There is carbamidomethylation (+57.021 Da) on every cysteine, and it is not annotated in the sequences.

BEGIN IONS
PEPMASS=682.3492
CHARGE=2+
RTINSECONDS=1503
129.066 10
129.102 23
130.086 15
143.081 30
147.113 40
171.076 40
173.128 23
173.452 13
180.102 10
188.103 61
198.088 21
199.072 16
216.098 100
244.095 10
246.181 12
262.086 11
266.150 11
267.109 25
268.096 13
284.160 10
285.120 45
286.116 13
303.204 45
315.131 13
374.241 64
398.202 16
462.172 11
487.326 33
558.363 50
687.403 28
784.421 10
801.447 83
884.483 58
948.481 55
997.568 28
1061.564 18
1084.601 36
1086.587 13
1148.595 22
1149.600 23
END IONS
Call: NTSLM(+15.99)NEALAGVK (very strong, 99%)
Mods: oxidation on M5
Molecular formula: C56H98N16O21S
Protein: Lipoprotein (HMPREF0397_1166, D5RD81)
Protein's organism: Fusobacterium nucleatum
Observed mass: 1362.684 Da
Peak identities:
- b2, 216.10
- y8, 801.45
- y4, 374.24
- a2, 188.10
- y9-64, 884.48
- y9, 948.48
- y6, 558.36
- b3-18, 285.12
- y3, 303.20
- y1, 147.11
- y11-64, 1084.60
- y5, 487.33
- y10-64, 997.57
- y7, 687.40
- y1-18, 129.10
- y11+i, 1149.60
- y11, 1148.60
- b2-18, 198.09
- y10, 1061.56
- b4-18, 398.20
- b2-17, 199.07
- y1-17, 130.09
- int NEA, 315.13
- y2, 246.18
- int M(+15.99)N, 262.09
- int AG, 129.07
- int NE, 244.10
- y8-17, 784.42

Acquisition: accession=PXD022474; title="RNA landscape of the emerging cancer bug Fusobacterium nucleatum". Taxonomy: Fusobacterium nucleatum subsp. nucleatum ATCC 23726. Sample conditions: strain: ATCC 23726. Peptides were generated by digestion with trypsin. Measured on Orbitrap Fusion (HCD).